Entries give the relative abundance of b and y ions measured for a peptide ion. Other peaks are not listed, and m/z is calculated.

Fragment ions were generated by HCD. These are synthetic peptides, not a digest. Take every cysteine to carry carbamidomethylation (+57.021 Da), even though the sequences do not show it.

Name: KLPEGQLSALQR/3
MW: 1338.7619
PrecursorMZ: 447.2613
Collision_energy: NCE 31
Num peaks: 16
175.119 14 y1
208.634 3 y3^2+
242.186 7 b2
303.178 16 y2
327.184 4 b6^2+
339.239 1 b3
416.262 37 y3
468.282 5 b4
487.299 51 y4
574.331 100 y5
653.362 28 b6
687.415 27 y6
766.446 5 b7
872.495 4 y8
924.515 1 b9
1001.537 1 y9

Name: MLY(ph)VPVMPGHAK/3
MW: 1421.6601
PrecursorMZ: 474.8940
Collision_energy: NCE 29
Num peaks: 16
147.113 5 y1
218.150 2 y2
245.132 4 b2
255.145 25 y5^2+
320.665 4 y6^2+
355.209 9 y3
412.230 8 y4
418.726 4 y8^2+
488.161 34 b3
509.283 100 y5
587.230 75 b4
640.324 26 y6
684.283 28 b5
739.392 1 y7
783.351 21 b6
836.445 7 y8

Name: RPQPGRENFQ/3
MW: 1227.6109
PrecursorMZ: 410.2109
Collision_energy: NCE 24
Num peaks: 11
147.076 33 y1
191.614 9 b3^2+
254.161 25 b2
294.145 6 y2
346.701 2 b6^2+
382.220 10 b3
411.222 3 b7^2+
424.206 4 y7^2+
468.244 100 b8^2+
541.778 74 b9^2+
847.406 2 y7

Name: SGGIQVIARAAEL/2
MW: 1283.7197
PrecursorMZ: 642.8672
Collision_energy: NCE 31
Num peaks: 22
132.102 30 y1
145.061 6 b2
202.082 38 b3
261.145 5 y2
315.166 37 b4
441.761 12 b9^2+
443.225 24 b5
477.280 16 b10^2+
485.788 4 y9^2+
542.293 22 b6
559.320 19 y5
577.320 12 b12^2+
630.357 53 y6
655.377 3 b7
726.414 7 b8
743.441 100 y7
842.509 83 y8
882.516 8 b9
953.553 20 b10
970.568 88 y9
1024.590 21 b11
1153.632 9 b12

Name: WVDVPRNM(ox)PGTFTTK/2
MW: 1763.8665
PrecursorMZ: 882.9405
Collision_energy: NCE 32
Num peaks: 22
147.113 37 y1
248.160 63 y2
286.155 53 b2
349.208 63 y3
401.182 100 b3
496.277 32 y4
500.250 32 b4
597.324 5 y5
633.319 37 y11^2+
654.346 5 y6
682.853 95 y12^2+
740.367 21 y13^2+
751.398 53 y7
753.404 5 b6
789.901 16 y14^2+
867.447 11 b7
1014.483 42 b8
1265.631 42 y11
1269.604 16 b11
1416.673 21 b12
1479.726 21 y13
1517.721 5 b13

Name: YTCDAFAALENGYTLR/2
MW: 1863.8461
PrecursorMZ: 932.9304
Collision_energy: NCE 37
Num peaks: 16
175.119 51 y1
265.118 14 b2
288.203 4 y2
389.251 7 y3
540.176 6 b4
552.314 4 y4
609.336 18 y5
723.378 44 y6
852.421 43 y7
965.505 57 y8
1036.542 84 y9
1107.579 100 y10
1254.648 70 y11
1325.685 31 y12
1440.712 18 y13
1600.742 14 y14

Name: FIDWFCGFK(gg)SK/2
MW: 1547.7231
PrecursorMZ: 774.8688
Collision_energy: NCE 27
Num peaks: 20
147.113 4 y1
234.145 14 y2
261.160 28 b2
376.187 56 b3
476.283 18 y3
494.239 7 y7^2+
562.266 16 b4
587.279 8 y8^2+
623.351 9 y4
644.793 32 y9^2+
680.373 38 y5
701.335 10 y10^2+
709.334 9 b5
840.403 86 y6
869.365 5 b6
987.472 95 y7
1073.455 4 b8
1173.551 44 y8
1288.578 100 y9
1315.593 7 b9

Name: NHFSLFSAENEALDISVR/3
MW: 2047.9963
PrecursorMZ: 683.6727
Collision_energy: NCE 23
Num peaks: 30
175.119 9 y1
252.109 6 b2
274.187 9 y2
351.711 3 y6^2+
361.219 33 y3
399.178 2 b3
452.719 4 b8^2+
474.303 24 y4
508.772 9 y9^2+
517.241 14 b9^2+
573.293 3 y10^2+
574.262 17 b10^2+
589.330 97 y5
599.294 14 b5
638.783 80 b11^2+
674.302 40 b12^2+
702.414 100 y6
730.844 7 b13^2+
746.362 38 b6
773.452 86 y7
788.357 16 b14^2+
833.394 19 b7
888.415 10 b16^2+
902.494 27 y8
904.431 29 b8
1016.537 28 y9
1033.474 34 b9
1145.580 9 y10
1147.517 3 b10
1347.596 3 b12

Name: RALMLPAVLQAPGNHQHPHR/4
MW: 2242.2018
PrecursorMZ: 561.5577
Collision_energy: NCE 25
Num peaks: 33
175.119 2 y1
341.707 12 b6^2+
360.513 7 y9^3+
377.226 17 b7^2+
409.231 8 y3
426.760 26 b8^2+
426.878 3 y11^3+
463.229 1 y7^2+
464.573 11 y12^3+
472.270 9 b4
483.302 14 b9^2+
491.739 3 y8^2+
497.596 3 y13^3+
540.266 100 y9^2+
546.290 3 y4
547.331 3 b10^2+
553.626 30 y15^3+
575.784 62 y10^2+
582.850 8 b11^2+
585.354 37 b5
612.333 1 b17^3+
639.814 49 y11^2+
674.348 1 y5
696.356 57 y12^2+
745.890 14 y13^2+
753.444 44 b7
781.408 8 y14^2+
829.935 12 y15^2+
852.512 55 b8
965.596 9 b9
1079.524 3 y9
1093.655 2 b10
1164.692 2 b11

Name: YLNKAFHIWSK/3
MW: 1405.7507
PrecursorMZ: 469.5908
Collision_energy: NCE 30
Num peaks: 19
147.113 25 y1
234.145 43 y2
277.155 20 b2
335.687 18 y5^2+
409.221 8 y6^2+
420.224 51 y3
437.732 4 b7^2+
444.740 17 y7^2+
494.274 3 b8^2+
508.787 20 y8^2+
519.293 8 b4
533.308 31 y4
565.809 100 y9^2+
622.351 39 y10^2+
670.367 23 y5
817.436 27 y6
874.457 6 b7
888.473 37 y7
1016.568 4 y8